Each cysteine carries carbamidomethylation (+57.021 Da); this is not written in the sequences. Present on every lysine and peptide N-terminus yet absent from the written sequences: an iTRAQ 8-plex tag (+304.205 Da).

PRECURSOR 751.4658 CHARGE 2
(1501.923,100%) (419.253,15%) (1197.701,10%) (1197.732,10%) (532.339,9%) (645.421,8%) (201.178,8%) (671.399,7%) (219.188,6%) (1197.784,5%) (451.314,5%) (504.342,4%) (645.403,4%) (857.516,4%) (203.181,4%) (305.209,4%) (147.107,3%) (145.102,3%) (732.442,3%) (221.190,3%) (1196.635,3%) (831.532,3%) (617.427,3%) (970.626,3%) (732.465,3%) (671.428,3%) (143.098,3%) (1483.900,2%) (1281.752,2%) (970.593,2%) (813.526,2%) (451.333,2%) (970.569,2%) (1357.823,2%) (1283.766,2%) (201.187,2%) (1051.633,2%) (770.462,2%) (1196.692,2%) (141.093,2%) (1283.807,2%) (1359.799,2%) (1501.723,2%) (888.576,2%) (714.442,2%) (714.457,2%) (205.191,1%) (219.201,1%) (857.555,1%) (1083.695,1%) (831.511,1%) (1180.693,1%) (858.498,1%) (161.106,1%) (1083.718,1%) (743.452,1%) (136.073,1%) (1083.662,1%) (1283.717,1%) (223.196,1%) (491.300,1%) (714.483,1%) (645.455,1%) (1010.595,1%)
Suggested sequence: NLLSVGYK
Reliability: 0.99
Next best: none close
Theoretical neutral mass: 1500.9125 Da
Precursor mass error: +3.0 ppm
Explained intensity: 59%
Cleavages seen: 6 of 7
Precursor neutral mass: 1500.917 Da
Peak annotations:
136.073: imm. Y
305.209: intact tag
419.253: b1
451.314: y1
504.342: a2
532.339: b2
617.427: a3
645.421: b3
671.399: y3
714.442: b4-H2O
732.465: b4
770.462: y4
813.526: b5-H2O
831.532: b5
857.516: y5
970.593: y6
1083.662: y7
1501.923: precursor

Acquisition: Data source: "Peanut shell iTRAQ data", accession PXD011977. The sample material stems from Arachis hypogaea. Recorded for this sample: run type: fraction series; material: shell; extract: high-pH reversed-phase peptide fraction; itraq channels: mixed treatment conditions. For digestion, trypsin was used. The mass spectrometer was TripleTOF 5600.